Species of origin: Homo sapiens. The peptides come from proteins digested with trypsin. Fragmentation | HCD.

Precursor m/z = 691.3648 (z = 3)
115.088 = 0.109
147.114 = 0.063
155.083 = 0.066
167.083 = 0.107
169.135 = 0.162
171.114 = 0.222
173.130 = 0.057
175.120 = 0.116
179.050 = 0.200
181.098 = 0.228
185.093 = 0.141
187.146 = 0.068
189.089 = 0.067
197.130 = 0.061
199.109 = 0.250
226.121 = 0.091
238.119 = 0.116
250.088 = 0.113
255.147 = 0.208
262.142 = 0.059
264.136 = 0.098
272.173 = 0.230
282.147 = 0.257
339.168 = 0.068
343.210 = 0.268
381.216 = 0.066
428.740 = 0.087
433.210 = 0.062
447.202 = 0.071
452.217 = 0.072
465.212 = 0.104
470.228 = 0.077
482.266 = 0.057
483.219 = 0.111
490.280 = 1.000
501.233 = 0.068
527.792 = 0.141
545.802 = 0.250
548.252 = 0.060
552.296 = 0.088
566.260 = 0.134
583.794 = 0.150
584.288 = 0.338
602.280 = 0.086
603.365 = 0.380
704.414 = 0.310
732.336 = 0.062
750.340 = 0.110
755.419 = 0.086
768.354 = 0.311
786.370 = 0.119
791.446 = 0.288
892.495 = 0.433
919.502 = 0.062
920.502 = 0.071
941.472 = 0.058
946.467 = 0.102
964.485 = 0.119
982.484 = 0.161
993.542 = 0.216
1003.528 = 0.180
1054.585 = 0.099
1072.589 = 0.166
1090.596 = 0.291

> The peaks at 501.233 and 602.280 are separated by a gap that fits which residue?
A difference of 101.047 is observed; it matches threonine (T), residue mass 101.048.

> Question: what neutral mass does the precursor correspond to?
Result 2071.073 Da; calc: (m/z − 1.00728) × 3.

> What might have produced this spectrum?
TSGPGTTPSPVPTTSTIFAPR, 99%

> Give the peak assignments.
int(GP) 155.083; int(PS-H2O) 167.083; int(PV-CO) 169.135; int(TP-CO) 171.114; y1 175.120; int(TP-H2O) 181.098; int(PS) 185.093; b2 189.089; int(PV) 197.130; int(TP) 199.109; y2-NH3 255.147; int(PSP-H2O) 264.136; y2 272.173; int(PSP) 282.147; y3 343.210; int(PSPV) 381.216; b6-H2O 483.219; y4 490.280; b6 501.233; y10(2+) 545.802; b7 602.280; y5 603.365; y6 704.414; b9-H2O 768.354; b9 786.370; y7 791.446; y8 892.495; b11-H2O 964.485; b11 982.484; y9 993.542; y10-H2O 1072.589; y10 1090.596

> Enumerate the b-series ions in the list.
b2, b6, b7, b9 and b11.

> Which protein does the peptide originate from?
Mucin-5AC (MUC5AC, P98088), residues 3149 to 3169.

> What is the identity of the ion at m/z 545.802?
m/z 545.802, ion y10(2+), the last 10 residues (PTTSTIFAPR), charge 2+.

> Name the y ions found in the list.
y1, y2, y3, y4, y5, y6, y7, y8, y9 and y10.